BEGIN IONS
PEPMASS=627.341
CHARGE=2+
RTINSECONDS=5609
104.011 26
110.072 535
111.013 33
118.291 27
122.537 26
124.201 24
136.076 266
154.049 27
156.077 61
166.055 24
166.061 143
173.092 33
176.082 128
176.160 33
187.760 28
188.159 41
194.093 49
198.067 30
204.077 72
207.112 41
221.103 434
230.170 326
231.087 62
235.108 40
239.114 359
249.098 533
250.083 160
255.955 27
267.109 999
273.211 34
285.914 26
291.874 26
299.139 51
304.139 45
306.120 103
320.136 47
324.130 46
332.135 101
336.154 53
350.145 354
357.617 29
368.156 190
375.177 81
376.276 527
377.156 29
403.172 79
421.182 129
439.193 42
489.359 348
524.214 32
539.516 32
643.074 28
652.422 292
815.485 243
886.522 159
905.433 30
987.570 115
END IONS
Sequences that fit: {"EHTAYYIK(tmt)": "99%"}
Monoisotopic mass: 1252.6655 Da
Bond coverage: 6 of 7
Protein's organism: Oryctolagus cuniculus
Measured neutral mass: 1252.667 Da
Residues whose order the peaks leave open: E1-H2
Assigned peaks: 110.07 imm. H, 136.08 imm. Y, 173.09 int. TA, 207.11 int. AY-CO, 230.17 intact tag, 235.11 int. AY, 239.11 a2, 249.10 b2-H2O, 267.11 b2, 336.15 int. TAY, 350.15 b3-H2O, 368.16 b3, 376.28 y1, 421.18 b4-H2O, 439.19 b4, 489.36 y2, 652.42 y3, 815.49 y4, 886.52 y5, 987.57 y6

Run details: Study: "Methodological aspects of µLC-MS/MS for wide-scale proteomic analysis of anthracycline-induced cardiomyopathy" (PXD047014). The sample derives from Oryctolagus cuniculus. Sample conditions: strain: New Zealand White; material: left ventricular myocardium; tmt channels: daunorubicin-treated and saline control, 3 animals each. Proteins were proteolysed with trypsin. The fragmentation method was HCD, and the measurements were made on Q Exactive.